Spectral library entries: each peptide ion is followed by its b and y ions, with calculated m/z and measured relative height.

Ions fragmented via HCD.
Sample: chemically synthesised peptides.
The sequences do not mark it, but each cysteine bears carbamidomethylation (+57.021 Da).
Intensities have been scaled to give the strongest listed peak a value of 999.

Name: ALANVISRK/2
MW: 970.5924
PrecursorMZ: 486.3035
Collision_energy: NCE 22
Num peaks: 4
185.128 500 b2
394.243 999 y7^2
503.330 999 y4
787.478 500 y7

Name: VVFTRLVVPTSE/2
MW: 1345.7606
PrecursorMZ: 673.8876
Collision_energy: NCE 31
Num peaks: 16
148.060 90 y1
199.144 90 b2
235.092 330 y2
336.140 80 y3
346.213 10 b3
408.261 20 b7^2
433.193 869 y4
532.261 160 y5
603.361 140 b5
716.445 80 b6
815.514 330 b7
914.582 999 b8
1001.563 30 y9
1112.683 80 b10
1148.631 140 y10
1199.715 10 b11

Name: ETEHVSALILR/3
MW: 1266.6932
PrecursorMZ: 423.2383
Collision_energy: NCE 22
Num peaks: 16
175.119 70 y1
201.147 120 y3^2
257.689 140 y4^2
288.203 539 y2
293.208 10 y5^2
401.287 999 y3
454.787 40 y8^2
497.199 20 b4
514.371 330 y4
519.309 60 y9^2
569.833 50 y10^2
585.408 130 y5
672.440 60 y6
754.337 40 b7
771.509 10 y7
867.421 20 b8

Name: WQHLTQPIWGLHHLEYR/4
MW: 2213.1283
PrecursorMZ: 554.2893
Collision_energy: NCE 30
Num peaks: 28
175.119 40 y1
333.672 40 b5^2
338.182 190 y2
342.182 20 y8^3
359.188 80 y5^2
397.701 50 b6^2
427.717 130 y6^2
446.227 70 b7^2
452.204 80 b3
467.225 50 y3
474.254 140 y11^3
484.259 30 y7^2
512.770 210 y8^2
565.288 40 b4
580.309 100 y4
605.809 999 y9^2
634.004 20 y15^3
662.352 120 y10^2
666.336 90 b5
710.878 480 y11^2
717.368 200 y5
794.394 180 b6
825.431 10 y13^2
854.427 100 y6
967.511 10 y7
1004.531 10 b8
1024.532 70 y8
1210.612 40 y9

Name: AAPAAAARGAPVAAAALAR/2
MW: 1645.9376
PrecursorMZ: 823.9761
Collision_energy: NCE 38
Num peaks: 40
143.081 110 b2
175.119 869 y1
240.134 869 b3
246.156 130 y2
311.171 629 b4
359.240 60 y3
382.208 470 b5
404.725 50 b10^2
430.277 90 y4
453.246 350 b6
484.288 20 y11^2
501.314 80 y5
502.785 749 b12^2
524.283 110 b7
538.304 769 b13^2
562.338 60 y12^2
572.352 90 y6
573.823 440 b14^2
597.857 70 y13^2
609.341 230 b15^2
633.375 80 y14^2
643.389 130 y7
644.860 50 b16^2
668.894 60 y15^2
680.384 240 b8
737.405 90 b9
742.457 50 y8
752.939 220 y17^2
788.458 60 y18^2
808.442 280 b10
839.510 969 y9
910.547 220 y10
967.568 999 y11
1004.564 180 b12
1075.601 170 b13
1146.638 190 b14
1217.675 140 b15
1288.712 220 b16
1401.796 80 b17
1472.833 160 b18

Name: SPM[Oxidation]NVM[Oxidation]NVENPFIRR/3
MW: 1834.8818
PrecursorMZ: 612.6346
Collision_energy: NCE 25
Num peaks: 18
175.119 131 y1
185.092 237 b2
332.127 53 b3
344.716 53 y5^2
401.738 342 y6^2
446.170 79 b4
466.259 53 y7^2
515.793 53 y8^2
545.239 131 b5
572.815 158 y9^2
646.332 841 y10^2
692.274 26 b6
695.867 447 y11^2
752.888 999 y12^2
826.406 841 y13^2
831.392 53 b14^2
874.932 26 y14^2
1034.428 26 b9

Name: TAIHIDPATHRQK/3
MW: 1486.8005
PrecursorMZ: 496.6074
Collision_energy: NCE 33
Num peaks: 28
147.113 190 y1
173.092 270 b2
275.171 20 y2
284.669 80 y4^2
286.176 10 b3
335.193 100 y5^2
370.712 50 y6^2
374.703 20 b7^2
419.238 999 y7^2
423.235 160 b4
431.272 80 y3
476.752 100 y8^2
529.275 20 b10^2
533.294 190 y9^2
536.319 70 b5
568.331 200 y4
601.823 430 y10^2
607.325 30 b11^2
651.346 330 b6
658.365 100 y11^2
669.379 240 y5
693.884 20 y12^2
740.416 90 y6
748.399 30 b7
819.436 60 b8
837.469 290 y7
952.496 110 y8
1065.580 50 y9

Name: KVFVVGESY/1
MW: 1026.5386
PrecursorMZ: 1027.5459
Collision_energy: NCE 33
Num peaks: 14
182.081 40 y1
228.171 140 b2
269.113 200 y2
375.239 360 b3
398.156 50 y3
455.177 50 y4
474.307 999 b4
554.246 160 y5
573.376 809 b5
630.397 230 b6
653.314 50 y6
759.440 460 b7
800.383 70 y7
846.472 220 b8

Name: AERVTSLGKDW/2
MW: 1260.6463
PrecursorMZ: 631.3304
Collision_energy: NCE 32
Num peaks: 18
205.097 120 y1
320.124 180 y2
357.188 50 b3
448.219 60 y3
456.257 20 b4
471.772 40 b9^2
505.241 80 y4
529.285 999 b10^2
531.291 20 y9^2
557.304 60 b5
618.325 10 y5
644.336 130 b6
705.357 20 y6
757.420 390 b7
806.404 20 y7
814.442 509 b8
942.537 280 b9
1057.564 110 b10